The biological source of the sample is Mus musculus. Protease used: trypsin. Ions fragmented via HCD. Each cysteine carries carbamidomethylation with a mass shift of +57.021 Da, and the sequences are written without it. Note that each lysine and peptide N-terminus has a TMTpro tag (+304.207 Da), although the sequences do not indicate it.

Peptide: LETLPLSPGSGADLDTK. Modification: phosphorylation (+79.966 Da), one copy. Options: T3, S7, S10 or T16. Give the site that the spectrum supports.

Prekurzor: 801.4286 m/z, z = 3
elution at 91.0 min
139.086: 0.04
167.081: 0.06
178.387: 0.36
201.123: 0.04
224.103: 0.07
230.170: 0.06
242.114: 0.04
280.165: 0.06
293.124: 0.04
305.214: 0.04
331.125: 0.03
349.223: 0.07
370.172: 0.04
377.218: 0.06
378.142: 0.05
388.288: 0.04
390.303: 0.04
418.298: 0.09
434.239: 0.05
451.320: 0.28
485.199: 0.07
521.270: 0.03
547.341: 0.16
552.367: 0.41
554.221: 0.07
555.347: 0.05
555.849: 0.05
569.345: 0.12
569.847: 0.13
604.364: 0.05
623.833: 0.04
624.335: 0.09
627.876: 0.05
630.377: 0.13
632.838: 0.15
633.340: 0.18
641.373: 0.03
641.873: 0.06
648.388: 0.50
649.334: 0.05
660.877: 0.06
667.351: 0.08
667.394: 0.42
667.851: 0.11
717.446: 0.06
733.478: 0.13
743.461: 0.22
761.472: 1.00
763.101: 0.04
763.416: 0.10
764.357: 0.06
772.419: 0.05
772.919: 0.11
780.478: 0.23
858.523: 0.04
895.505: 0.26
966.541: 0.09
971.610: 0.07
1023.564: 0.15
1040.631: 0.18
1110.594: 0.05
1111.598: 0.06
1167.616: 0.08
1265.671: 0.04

S7 accounts for y10(2+) at 632.838, y8 at 1110.594 and y9 at 1167.616, which S10 cannot do. Ion evidence (b3 at 648.388, b4 at 761.472 and b6 at 971.610) fits S7, not T3. It is S7, and not T16, that fits y2 at 552.367, y3 at 667.394 and y5 at 895.505. S7 is the modified position, so the peptide reads LETLPLS[+79.9663]PGSGADLDTK.

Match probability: 99%
Annotation: y1 451.320, y2 552.367, y3 667.394, y4 780.478, y5 895.505, y6 966.541, y7 1023.564, y8 1110.594, y9 1167.616, y10(2+) 632.838, b1 418.298, b2 547.341, b3 648.388, b4 761.472, b5 858.523, b6 971.610, y10-H2O(2+) 623.833, y11-H3PO4(2+) 667.351, y13-H3PO4(2+) 772.419, b3-H2O 630.377, b4-H2O 743.461, b7-H3PO4 1040.631, a1 390.303, a4 733.478, internal-PGS-H2O 224.103, internal-PGS 242.114, internal-SGAD 331.125, internal-PGSGA 370.172, internal-PLS[+79.9663] 378.142, internal-PGSGAD 485.199, cleaved tag 305.214, y10(2+) M+1 633.340, y11-H3PO4(2+) M+1 667.851, y8 M+1 1111.598